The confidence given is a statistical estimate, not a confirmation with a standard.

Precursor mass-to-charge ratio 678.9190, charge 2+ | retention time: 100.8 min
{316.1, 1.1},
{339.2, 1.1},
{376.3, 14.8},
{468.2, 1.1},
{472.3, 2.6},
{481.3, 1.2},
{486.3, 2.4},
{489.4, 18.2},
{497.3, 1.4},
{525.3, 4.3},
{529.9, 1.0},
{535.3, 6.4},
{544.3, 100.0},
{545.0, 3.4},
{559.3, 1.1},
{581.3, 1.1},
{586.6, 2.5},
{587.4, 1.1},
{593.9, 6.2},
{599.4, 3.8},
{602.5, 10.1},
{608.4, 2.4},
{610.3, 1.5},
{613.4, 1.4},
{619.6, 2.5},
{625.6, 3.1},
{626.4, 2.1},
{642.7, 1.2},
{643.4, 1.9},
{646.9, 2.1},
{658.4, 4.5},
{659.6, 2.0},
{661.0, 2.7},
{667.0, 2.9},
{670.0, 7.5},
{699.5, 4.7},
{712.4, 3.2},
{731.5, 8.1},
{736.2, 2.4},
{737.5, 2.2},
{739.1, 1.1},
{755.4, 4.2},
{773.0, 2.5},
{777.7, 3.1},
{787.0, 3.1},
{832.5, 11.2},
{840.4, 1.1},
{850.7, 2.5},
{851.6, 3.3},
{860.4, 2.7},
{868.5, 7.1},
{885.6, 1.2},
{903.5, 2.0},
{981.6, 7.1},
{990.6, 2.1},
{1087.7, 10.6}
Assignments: 376.3 is y_1+; 489.4 is y_2+; 602.5 is y_3+; 731.5 is y_4+; 832.5 is y_5+; 903.5 is y_6+; 990.6 is y_7+; 1087.7 is y_8+; 544.3 is y_8++; 593.9 is y_9++; 525.3 is b_6+; 626.4 is b_7+; 755.4 is b_8+; 868.5 is b_9+; 981.6 is b_10+; 472.3 is y_2-NH3+; 608.4 is b_7-H2O+; 737.5 is b_8-H2O+; 670.0 is precursor-H2O++
Hits:
1. IGVPSATEIIK[TMT6plex] (0.99)
Mods: a TMT 6/10/11-plex tag on K11 | Molecular formula: C59[13C]4H110N13[15N]O18 | Calculated mass: 1355.8227 Da | Bond coverage: 9 of 10 | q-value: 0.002 | Protein match: Nucleolar RNA helicase 2 (DDX21, Q9NR30) | Location: 563-573 | Protein's organism: Homo sapiens | Neutral mass: 1355.823 Da | Residues the ladder does not order: I1-G2

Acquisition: Species: Homo sapiens. Recorded for this sample: run type: fraction series; strain: Jurkat; material: cells; health: T-cell acute lymphoblastic leukemia cell line; time: 4 hours; tmt channels: vehicle (DMSO) x3, ALV1 1 µM, ALV2 1 µM; fraction: 8. Peptides were generated by digestion with trypsin. Note that the data were acquired on Orbitrap Fusion Lumos with CID fragmentation. Expect fragment mass errors of up to 0.5 m/z.